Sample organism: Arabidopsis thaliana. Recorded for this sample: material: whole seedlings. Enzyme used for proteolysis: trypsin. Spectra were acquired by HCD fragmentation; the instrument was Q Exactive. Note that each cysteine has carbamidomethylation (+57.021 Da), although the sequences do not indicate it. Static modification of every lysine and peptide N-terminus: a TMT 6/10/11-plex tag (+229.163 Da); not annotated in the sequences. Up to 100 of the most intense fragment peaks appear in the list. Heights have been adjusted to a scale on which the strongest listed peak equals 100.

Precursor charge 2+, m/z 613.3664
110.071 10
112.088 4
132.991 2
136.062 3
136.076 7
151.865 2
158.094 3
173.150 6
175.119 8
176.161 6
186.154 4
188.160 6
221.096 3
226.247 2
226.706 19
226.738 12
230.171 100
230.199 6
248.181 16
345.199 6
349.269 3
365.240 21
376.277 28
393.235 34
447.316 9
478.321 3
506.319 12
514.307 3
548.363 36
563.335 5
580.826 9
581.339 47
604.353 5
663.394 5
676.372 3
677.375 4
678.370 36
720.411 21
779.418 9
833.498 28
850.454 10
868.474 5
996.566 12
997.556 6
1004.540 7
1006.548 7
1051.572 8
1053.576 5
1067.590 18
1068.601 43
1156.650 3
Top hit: YLGDTAK [0.99]
Mass error: +5.1 ppm | Backbone bonds with an ion: 6 of 6 | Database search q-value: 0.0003
Explained peaks: 230.171 cleaved tag | 678.370 b4 | 548.363 y3 | 393.235 b1 | 376.277 y1 | 833.498 y6 | 720.411 y5 | 365.240 a1 | 506.319 b2 | 850.454 b6 | 779.418 b5 | 447.316 y2 | 136.076 imm. Y | 663.394 y4 | 563.335 b3 | 478.321 a2